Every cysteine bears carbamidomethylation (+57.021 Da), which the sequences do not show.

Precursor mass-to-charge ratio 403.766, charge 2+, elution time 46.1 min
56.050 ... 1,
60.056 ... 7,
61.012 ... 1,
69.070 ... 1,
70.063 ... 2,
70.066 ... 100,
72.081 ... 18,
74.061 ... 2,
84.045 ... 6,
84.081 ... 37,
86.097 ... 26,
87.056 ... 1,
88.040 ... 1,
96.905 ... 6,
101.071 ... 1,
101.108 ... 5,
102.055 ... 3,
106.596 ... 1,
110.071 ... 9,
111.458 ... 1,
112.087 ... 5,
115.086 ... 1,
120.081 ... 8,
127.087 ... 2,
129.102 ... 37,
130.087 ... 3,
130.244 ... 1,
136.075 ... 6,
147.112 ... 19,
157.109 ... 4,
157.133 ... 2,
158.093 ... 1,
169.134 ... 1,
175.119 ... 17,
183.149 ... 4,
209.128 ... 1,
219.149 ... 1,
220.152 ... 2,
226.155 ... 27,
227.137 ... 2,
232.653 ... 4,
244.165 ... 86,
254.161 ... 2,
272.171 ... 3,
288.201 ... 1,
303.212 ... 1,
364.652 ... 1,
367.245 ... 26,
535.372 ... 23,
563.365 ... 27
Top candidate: RPIPVPK
Chance of being right: 0.95
PTMs: none; Elemental formula: C38H67N11O8; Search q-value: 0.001; Measured neutral mass: 805.517 Da; Order not shown by the fragments: R1-P2
Peak annotations:
m/z 70.066: P immonium
m/z 72.081: V immonium
m/z 84.081: K-NH3 immonium
m/z 86.097: L/I immonium
m/z 101.108: K immonium
m/z 112.087: R-NH3 immonium
m/z 129.102: y1-H2O
m/z 130.087: y1-NH3
m/z 147.112: y1
m/z 226.155: y2-H2O
m/z 227.137: y2-NH3
m/z 232.653: b4^2
m/z 244.165: y2
m/z 254.161: b2
m/z 367.245: b3
m/z 535.372: a5
m/z 563.365: b5

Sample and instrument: The digestion used trypsin. The peptide ions were fragmented by HCD; the mass spectrometer was Q Exactive.